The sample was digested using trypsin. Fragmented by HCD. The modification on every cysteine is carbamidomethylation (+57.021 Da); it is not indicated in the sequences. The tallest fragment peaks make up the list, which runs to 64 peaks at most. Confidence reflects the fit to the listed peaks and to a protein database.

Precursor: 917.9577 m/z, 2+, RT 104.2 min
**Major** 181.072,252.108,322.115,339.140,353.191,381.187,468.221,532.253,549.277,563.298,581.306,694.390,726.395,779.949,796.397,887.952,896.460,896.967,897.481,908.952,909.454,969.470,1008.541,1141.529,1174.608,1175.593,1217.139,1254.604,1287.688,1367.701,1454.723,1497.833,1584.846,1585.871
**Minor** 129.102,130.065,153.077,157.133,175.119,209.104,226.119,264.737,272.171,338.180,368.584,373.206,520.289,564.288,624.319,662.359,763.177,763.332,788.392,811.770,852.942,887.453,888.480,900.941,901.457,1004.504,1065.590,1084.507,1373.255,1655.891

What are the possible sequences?
1. [Carbamyl]-SLHSLLGDQDGAYLFR 99%

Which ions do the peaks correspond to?
1141.529 -> y10; 1254.604 -> y11; 1454.723 -> y13; 381.187 -> b3; 796.397 -> y14 2+; 563.298 -> b5-H2O; 909.454 -> prec-NH3 2+; 581.306 -> b5; 468.221 -> b4; 1367.701 -> y12; 726.395 -> y6; 908.952 -> prec-H2O 2+; 969.470 -> y8; 694.390 -> b6; 353.191 -> a3; 175.119 -> y1; 852.942 -> y15 2+; 1084.507 -> y9; 226.119 -> b2-H2O; 338.180 -> LHS internal

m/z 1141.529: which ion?
What appears at m/z 1141.529 is y10, namely the last 10 residues (GDQDGAYLFR), charge 1+.